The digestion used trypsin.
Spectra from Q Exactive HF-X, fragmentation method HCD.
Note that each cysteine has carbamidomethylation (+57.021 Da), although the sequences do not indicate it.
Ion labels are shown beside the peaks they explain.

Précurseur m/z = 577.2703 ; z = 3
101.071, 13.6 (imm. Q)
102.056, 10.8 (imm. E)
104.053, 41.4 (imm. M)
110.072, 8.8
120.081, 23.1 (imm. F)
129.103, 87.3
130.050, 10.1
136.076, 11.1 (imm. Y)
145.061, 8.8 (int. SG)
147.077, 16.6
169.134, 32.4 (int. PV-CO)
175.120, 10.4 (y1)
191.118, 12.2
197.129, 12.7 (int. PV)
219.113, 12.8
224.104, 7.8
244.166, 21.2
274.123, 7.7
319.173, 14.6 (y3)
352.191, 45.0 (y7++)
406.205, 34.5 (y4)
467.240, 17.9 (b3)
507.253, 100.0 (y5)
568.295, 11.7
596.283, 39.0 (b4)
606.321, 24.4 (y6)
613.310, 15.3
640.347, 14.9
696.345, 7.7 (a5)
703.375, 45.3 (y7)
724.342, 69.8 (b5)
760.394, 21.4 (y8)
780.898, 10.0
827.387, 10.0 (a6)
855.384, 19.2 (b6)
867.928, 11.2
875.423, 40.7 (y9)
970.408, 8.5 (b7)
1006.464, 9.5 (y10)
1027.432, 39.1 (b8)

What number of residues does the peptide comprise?
The peptide has 15 residues.

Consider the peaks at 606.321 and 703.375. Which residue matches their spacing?
The gap amounts to 97.054; the matching residue is proline (P) at residue mass 97.053.

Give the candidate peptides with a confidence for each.
RFYEQMN(deam)GPVTSGSR (confidence 0.99)

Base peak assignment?
m/z 507.253 is labelled y5, which refers to the last 5 residues (TSGSR), charge 1+.

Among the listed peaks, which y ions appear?
y1, y3, y4, y5, y6, y7, y8, y9 and y10.

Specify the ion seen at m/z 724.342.
Ion: b5. m/z: 724.342. Corresponds to the first 5 residues (RFYEQ), charge 1+.